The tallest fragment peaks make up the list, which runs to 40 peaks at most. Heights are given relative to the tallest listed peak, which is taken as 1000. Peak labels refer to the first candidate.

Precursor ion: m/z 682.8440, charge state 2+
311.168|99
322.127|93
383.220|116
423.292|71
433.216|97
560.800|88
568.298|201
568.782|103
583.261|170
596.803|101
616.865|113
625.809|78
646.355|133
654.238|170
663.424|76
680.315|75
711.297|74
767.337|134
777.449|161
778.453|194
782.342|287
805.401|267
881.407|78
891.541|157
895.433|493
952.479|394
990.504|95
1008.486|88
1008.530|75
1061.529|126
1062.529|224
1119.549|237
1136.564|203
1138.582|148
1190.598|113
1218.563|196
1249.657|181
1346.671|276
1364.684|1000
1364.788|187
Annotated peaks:
ion	m/z
y5+	711.30
y6+	782.34
y7+	895.43
y8+	1008.53
y9+	1136.56
y9++	568.78
y10+	1249.66
b7+	805.40
b8+	952.48
b10+	1218.56
y8-H2O+	990.50
y9-NH3+	1119.55
precursor+	1364.68
Suggested sequence: DLQILAEFHEK and a sodium ion in place of a proton (+21.982 Da), position not fixed by the fragments (high)

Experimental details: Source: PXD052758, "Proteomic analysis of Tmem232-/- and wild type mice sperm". The biological material was derived from Mus musculus. The sample: material: sperm from caudal epididymis; time: 8 weeks old; multiplexed genotypes: Tmem232 knockout and wild type. Proteolysis: trypsin. Tandem mass spectra were obtained on timsTOF Pro. The peak lists were processed by MaxQuant, which moves fragments of known charge to their 1+ m/z.